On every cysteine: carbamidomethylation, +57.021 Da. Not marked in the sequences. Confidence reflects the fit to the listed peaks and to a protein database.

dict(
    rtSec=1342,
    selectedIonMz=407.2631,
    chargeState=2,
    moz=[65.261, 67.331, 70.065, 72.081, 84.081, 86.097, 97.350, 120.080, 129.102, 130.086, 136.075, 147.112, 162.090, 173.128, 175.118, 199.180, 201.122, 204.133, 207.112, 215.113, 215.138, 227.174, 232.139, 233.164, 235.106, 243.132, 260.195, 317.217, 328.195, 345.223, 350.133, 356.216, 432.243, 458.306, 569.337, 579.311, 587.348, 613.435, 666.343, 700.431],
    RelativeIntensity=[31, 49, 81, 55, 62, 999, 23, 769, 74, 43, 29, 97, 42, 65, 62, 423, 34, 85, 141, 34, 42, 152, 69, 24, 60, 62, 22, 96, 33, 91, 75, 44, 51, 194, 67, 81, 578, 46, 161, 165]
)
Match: LLELIGR - 98%
Modifications: none; Precursor mass error: -0.4 ppm; Backbone bonds with an ion: 6 of 6; Precursor neutral mass: 812.512 Da; Residues whose order the peaks leave open: none
Matched peaks: y(1) = 175.12 | y(2) = 232.14 | y(3) = 345.22 | y(4) = 458.31 | y(5) = 587.35 | y(6) = 700.43 | b(2) = 227.17 | b(3) = 356.22 | y(2)-17 = 215.11 | y(3)-17 = 328.20 | y(5)-18 = 569.34 | a(2) = 199.18 | internal LE-28 = 215.14 | internal LE = 243.13 | imm L/I = 86.10

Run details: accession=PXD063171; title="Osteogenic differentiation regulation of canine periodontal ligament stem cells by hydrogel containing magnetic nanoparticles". Sampled organism(s): Canis lupus lupus. Proteolytic enzyme: trypsin. Instrument | Q Exactive.